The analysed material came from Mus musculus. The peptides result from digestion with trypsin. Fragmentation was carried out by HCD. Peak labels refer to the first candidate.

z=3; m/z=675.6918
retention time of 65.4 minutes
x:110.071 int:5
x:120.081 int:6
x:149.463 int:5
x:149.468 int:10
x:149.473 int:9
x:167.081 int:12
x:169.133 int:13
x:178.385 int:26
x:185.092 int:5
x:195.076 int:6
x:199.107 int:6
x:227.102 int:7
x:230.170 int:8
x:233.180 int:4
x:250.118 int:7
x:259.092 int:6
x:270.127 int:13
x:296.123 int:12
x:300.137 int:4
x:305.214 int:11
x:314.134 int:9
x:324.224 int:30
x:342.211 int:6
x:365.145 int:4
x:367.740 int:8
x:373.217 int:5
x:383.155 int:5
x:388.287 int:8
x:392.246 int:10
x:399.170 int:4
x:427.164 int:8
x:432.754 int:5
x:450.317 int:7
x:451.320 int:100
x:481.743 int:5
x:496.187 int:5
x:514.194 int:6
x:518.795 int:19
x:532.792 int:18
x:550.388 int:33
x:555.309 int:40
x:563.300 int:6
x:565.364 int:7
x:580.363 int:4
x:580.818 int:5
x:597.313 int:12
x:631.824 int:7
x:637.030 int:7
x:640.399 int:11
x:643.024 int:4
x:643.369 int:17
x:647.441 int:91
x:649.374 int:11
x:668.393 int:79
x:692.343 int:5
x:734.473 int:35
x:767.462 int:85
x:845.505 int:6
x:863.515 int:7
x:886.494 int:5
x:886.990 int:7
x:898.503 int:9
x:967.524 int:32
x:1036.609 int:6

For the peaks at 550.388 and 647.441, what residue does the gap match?
The gap comes to 97.053. The residue that fits is proline (P), residue mass 97.053.

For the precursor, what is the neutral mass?
2024.054 Da, found by subtracting 1.00728 from the m/z and multiplying the difference by 3.

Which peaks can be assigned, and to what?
[(451.32, "y1"), (550.39, "y2"), (647.44, "y3"), (324.22, "y3++"), (734.47, "y4"), (367.74, "y4++"), (863.52, "y5"), (392.25, "b1"), (555.31, "b2"), (668.39, "b3"), (767.46, "b4"), (898.50, "b5"), (845.51, "y5-H2O"), (580.82, "y8-H3PO4++"), (967.52, "b6-H3PO4"), (640.40, "a3"), (167.08, "int SP-H2O"), (185.09, "int SP"), (199.11, "int PE-CO"), (227.10, "int PE"), (296.12, "int PES-H2O"), (314.13, "int PES"), (305.21, "tag ion")]

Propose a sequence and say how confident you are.
[TMTpro]-SYIVMS[Phospho]PESPVK[TMTpro]
Confidence: 99%
Other candidates: n/a

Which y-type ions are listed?
y1, y2, y3, y4 and y5.

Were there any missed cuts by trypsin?
None.

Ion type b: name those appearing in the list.
b1, b2, b3, b4 and b5.